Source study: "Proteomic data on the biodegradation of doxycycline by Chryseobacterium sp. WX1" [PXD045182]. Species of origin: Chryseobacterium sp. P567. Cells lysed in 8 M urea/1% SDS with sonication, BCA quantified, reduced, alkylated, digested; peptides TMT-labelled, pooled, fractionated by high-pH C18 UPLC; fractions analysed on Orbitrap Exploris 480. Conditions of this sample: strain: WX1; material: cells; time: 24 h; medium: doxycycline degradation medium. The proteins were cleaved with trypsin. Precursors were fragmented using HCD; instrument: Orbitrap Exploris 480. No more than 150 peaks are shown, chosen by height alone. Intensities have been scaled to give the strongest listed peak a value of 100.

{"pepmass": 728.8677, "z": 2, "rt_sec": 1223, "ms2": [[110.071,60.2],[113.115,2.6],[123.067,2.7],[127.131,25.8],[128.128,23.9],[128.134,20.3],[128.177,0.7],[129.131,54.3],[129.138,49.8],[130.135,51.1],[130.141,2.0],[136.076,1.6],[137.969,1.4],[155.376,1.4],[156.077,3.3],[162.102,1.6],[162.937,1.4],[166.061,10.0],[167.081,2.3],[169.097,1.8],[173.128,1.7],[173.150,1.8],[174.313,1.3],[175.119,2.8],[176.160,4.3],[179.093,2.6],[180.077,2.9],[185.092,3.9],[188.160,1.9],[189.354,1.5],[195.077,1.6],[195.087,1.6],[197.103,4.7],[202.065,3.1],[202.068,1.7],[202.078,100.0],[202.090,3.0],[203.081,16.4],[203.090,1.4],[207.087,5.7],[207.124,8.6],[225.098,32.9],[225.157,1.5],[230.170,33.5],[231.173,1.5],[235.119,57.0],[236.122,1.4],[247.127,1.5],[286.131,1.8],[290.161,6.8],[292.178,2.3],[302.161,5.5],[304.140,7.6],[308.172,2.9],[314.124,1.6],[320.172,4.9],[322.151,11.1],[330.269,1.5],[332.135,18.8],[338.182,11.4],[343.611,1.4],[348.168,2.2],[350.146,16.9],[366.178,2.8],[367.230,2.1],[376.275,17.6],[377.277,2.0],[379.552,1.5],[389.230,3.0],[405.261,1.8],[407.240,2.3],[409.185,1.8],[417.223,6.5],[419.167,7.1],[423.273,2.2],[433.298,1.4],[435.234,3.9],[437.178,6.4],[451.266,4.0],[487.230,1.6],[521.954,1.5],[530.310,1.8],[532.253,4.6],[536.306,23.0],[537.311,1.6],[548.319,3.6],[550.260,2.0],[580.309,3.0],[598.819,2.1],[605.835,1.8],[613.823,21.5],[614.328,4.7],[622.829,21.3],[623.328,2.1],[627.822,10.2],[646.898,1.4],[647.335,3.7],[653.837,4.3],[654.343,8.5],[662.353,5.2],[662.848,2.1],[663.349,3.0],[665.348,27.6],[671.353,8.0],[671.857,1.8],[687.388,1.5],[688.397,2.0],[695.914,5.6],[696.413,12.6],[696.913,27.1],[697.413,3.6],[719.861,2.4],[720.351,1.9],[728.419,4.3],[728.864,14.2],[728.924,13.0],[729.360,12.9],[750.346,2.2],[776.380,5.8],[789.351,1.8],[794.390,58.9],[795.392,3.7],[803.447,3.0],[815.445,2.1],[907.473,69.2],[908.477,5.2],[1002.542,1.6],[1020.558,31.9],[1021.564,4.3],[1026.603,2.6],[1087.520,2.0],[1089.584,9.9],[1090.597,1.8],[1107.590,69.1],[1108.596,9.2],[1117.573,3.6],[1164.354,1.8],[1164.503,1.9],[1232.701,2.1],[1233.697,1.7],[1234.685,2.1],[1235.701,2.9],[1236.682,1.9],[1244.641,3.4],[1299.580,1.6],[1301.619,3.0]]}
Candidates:
* DPHSIIEEC[Carbamidomethyl]K[TMT6plex] | 0.99
Formula: C59[13C]4H102N15[15N]O21S; Calculated monoisotopic mass: 1455.7231 Da; Mass error: -1.5 ppm; Intensity explained: 72%; Cleavages seen: 9 of 9; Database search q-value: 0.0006; Protein: tRNA-2-methylthio-N(6)-dimethylallyladenosine synthase (miaB, A0AAD0Z154); Precursor neutral mass: 1455.721 Da
Assigned peaks: 907.473 (y5), 1107.590 (y7), 110.071 (immonium H), 794.390 (y4), 235.119 (internal PH), 129.131 (reporter), 130.135 (reporter), 129.138 (reporter), 230.170 (tag ion), 225.098 (internal HS), 1020.558 (y6), 665.348 (y3), 127.131 (reporter), 128.128 (reporter), 536.306 (y2), 613.823 (y8-H2O++), 622.829 (y8++), 128.134 (reporter), 332.135 (b3-H2O), 376.275 (y1), 350.146 (b3), 728.864 (prec++), 729.360 (prec++ isotope), 338.182 (internal HSI), 322.151 (a3), 1089.584 (y7-H2O), 1108.596 (y7 isotope), 207.124 (internal PH-CO), 671.353 (y9++), 419.167 (b4-H2O), 437.178 (b4), 776.380 (y4-H2O), 207.087 (internal HS-H2O), 908.477 (y5 isotope), 662.353 (y9-H2O++), 320.172 (internal HSI-H2O), 197.103 (internal HS-CO), 614.328 (y8-H2O++ isotope), 532.253 (b5-H2O), 1021.564 (y6 isotope), 451.266 (internal HSII), 435.234 (internal PHSI), 185.092 (a2), 795.392 (y4 isotope), 647.335 (y3-H2O), 548.319 (internal PHSII), 1244.641 (y8), 663.349 (y9-H2O++ 2nd isotope), 719.861 (prec-H2O++), 662.848 (y9-H2O++ isotope), 623.328 (y8++ isotope), 377.277 (y1 isotope), 130.141 (reporter), 550.260 (b5), 720.351 (prec-NH3++), 671.857 (y9++ isotope), 409.185 (a4), 1090.597 (y7-H2O isotope), 1002.542 (y6-H2O), 195.077 (b2-H2O), 537.311 (y2 isotope), 231.173 (tag ion isotope), 236.122 (internal PH isotope)